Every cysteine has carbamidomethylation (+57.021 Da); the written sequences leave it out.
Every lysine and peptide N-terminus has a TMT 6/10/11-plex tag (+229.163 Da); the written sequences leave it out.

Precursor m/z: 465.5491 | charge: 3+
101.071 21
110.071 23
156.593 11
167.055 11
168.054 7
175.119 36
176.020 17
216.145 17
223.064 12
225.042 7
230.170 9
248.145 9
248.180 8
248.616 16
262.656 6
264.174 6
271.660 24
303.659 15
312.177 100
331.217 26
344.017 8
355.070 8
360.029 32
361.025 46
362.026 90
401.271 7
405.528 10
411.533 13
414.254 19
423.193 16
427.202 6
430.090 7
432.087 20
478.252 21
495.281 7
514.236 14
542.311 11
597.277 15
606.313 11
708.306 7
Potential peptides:
* TM(+15.99)QQM(+15.99)SDHR [99%]
Mods: oxidation on M2 and oxidation on M5
Mass error: -1.9 ppm
Explained intensity: 45%
Order not fixed by the main ion series: Q4-M5
Annotated peaks:
101.07  imm. Q
110.07  imm. H
156.59  y2++
175.12  y1+
230.17  cleaved tag
248.62  y4-H2O++
312.18  y2+
331.22  b1+
414.25  b2-CH4SO+
427.20  y3+
478.25  b2+
514.24  y4+
542.31  b3-CH4SO+
597.28  y5-CH4SO+
606.31  b3+

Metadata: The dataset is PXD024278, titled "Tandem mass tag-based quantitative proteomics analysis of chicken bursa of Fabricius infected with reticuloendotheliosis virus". Species of origin: Gallus gallus. Recorded for this sample: strain: specific-pathogen-free chicken; material: bursa of Fabricius; fraction: 5. The digestion used trypsin. Precursors were fragmented using HCD; instrument: Q Exactive Plus.